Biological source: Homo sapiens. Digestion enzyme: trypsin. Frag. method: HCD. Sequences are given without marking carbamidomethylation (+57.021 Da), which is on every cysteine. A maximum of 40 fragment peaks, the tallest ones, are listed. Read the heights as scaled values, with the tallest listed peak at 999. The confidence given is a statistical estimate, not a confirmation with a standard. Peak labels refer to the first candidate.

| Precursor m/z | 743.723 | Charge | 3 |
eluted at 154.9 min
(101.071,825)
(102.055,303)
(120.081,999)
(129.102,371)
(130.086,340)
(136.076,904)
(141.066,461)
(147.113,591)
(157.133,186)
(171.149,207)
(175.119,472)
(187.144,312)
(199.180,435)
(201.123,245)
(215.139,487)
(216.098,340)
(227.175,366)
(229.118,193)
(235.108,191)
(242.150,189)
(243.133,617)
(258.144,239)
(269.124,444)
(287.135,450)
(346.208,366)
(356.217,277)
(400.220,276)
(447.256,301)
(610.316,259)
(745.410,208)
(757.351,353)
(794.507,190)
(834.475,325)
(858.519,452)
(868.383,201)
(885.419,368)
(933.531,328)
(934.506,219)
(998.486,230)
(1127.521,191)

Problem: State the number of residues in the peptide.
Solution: The peptide is 19 residues long.

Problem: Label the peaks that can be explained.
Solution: 147.113 (y1 +K), 346.208 (y3 +AQ), 447.256 (y4 +T), 610.316 (y5 +Y), 757.351 (y6 +M(ox)), 885.419 (y7 +Q), 998.486 (y8 +I), 1127.521 (y9 +E), 287.135 (b3 +GTQ), 400.220 (b4 +L), 129.102 (y1-18), 130.086 (y1-17), 258.144 (y2-17), 868.383 (y7-17), 141.066 (b2-18), 269.124 (b3-18), 199.180 (internal-LL-28), 215.139 (internal-LE-28), 227.175 (internal-LL), 235.108 (internal-YA), 242.150 (internal-QL), 243.133 (internal-LE), 356.217 (internal-LLE), 101.071 (imm(Q)), 102.055 (imm(E)), 136.076 (imm(Y))

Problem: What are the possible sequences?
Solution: GTQLLEIYALEIQM(ox)YTAQK
Chance of being right: 99%

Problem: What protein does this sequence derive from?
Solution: COP9 signalosome complex subunit 2 (COPS2, P61201), residues 191 to 209.

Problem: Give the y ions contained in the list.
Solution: y1, y3, y4, y5, y6, y7, y8 and y9.

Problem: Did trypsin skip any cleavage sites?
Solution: No.